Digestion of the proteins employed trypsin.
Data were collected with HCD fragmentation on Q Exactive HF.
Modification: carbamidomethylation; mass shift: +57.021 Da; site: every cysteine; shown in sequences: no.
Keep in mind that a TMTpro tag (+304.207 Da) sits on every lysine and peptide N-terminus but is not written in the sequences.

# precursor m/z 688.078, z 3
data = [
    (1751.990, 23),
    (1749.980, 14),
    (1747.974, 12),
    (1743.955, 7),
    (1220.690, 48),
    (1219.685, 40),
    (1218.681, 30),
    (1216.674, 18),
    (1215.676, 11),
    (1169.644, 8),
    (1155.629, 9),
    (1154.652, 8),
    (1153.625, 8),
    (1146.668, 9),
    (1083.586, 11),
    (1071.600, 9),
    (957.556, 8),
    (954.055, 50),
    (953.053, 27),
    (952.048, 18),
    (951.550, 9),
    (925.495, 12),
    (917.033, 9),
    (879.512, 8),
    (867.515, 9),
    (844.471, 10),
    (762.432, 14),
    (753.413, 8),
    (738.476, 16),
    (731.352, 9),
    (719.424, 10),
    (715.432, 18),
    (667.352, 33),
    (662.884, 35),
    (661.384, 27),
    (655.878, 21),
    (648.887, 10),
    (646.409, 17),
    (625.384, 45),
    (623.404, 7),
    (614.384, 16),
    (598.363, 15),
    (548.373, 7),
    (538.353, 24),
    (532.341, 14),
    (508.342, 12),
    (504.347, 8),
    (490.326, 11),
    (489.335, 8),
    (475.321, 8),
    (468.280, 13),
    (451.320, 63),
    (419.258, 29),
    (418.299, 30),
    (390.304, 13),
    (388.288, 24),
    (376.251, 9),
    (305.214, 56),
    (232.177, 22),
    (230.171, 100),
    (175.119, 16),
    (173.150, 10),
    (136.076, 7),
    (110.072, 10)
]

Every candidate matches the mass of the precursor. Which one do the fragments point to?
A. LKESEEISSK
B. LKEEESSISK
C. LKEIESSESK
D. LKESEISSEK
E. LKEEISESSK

A, which is LKESEEISSK. In terms of matched b and y ions, the counts are 10 for A, 7 for B, 5 for C, 6 for D and 7 for E.

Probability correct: 99%
Ion assignments: 305.21: whole tag; 390.30: a1; 418.30: b1; 451.32: y1; 490.33: b3++; 538.35: y2; 598.36: b5++; 625.38: y3; 662.88: b6++; 719.42: b7++; 867.52: y5; 1083.59: y7